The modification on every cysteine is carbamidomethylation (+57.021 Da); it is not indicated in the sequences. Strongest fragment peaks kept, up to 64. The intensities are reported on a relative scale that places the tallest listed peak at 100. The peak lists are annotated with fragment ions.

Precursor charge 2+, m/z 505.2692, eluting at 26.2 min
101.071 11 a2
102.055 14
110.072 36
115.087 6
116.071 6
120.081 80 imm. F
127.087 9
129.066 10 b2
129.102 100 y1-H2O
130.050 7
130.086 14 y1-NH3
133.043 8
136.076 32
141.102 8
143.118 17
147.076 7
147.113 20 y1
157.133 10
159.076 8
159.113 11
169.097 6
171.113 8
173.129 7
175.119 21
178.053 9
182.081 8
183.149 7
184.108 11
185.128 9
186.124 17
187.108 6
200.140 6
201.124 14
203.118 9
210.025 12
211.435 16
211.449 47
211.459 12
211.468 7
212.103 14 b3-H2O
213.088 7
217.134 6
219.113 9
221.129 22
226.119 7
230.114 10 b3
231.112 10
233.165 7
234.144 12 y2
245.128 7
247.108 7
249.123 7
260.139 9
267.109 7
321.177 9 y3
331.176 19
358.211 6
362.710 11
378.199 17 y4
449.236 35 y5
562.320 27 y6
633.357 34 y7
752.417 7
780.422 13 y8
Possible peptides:
1) AGTFAIAGSSK (0.99)
Calculated monoisotopic mass: 1008.5240 Da
Mass error: -0.2 ppm
Measured neutral mass: 1008.524 Da
Residues the ladder does not order: A1-G2

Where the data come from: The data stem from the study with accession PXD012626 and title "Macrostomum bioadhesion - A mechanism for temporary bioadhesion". Species of origin: Macrostomum lignano. enzyme=trypsin. Fragmentation was carried out by HCD, with Q Exactive as the instrument.